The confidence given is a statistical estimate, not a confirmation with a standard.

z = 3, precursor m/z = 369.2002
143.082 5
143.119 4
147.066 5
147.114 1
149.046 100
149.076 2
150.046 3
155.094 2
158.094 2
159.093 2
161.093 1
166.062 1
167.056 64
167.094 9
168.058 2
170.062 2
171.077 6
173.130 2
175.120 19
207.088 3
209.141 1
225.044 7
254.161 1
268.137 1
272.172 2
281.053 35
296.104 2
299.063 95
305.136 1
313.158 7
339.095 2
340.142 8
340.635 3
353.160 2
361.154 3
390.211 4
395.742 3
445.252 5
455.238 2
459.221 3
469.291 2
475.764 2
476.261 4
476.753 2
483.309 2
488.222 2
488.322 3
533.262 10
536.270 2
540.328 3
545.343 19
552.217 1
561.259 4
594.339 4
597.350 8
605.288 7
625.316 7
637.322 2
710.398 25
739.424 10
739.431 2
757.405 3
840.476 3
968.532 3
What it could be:
* HQTH(+57.02)GSLLR, probability 40%
Measured neutral mass: 1104.579 Da
Labelled peaks:
- y5, 545.343
- y1, 175.120
- y6, 739.424
- a4, 533.262
- y8-NH3++, 476.261
- b4, 561.259
- y4, 488.322
- y7, 840.476
- y8, 968.532
- y1-NH3, 158.094
- b6++, 353.160
- y8-H2O++, 475.764

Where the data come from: Sample species: Homo sapiens. Proteolysis: trypsin.